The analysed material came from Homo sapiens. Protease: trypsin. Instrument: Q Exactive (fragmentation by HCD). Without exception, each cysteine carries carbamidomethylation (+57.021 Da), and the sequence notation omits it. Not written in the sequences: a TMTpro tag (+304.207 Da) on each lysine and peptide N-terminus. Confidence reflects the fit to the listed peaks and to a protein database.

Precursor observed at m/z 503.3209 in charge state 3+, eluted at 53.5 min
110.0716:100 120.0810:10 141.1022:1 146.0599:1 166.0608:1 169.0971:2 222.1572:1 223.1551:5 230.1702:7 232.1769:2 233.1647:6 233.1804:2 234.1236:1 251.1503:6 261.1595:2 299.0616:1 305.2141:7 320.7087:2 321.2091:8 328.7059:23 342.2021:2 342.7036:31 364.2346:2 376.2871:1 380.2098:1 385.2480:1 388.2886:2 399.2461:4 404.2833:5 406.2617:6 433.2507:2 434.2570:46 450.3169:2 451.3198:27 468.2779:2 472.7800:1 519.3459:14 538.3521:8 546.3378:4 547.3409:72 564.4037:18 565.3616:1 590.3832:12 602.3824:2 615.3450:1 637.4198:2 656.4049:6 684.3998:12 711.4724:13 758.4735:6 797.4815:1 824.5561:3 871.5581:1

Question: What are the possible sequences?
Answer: ELHLFLK (confidence 99%)

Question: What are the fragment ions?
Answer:
110.0716  immonium H
547.3409  b2+
434.2570  b1+
342.7036  b3++
451.3198  y1+
564.4037  y2+
519.3459  a2+
711.4724  y3+
684.3998  b3+
120.0810  immonium F
321.2091  y5+++
305.2141  cleaved tag
656.4049  a3+
406.2617  a1+
251.1503  LH internal
233.1647  LF-CO internal
223.1551  LH-CO internal
399.2461  b4++
824.5561  y4+
261.1595  LF internal
364.2346  LHL internal
472.7800  b5++
797.4815  b4+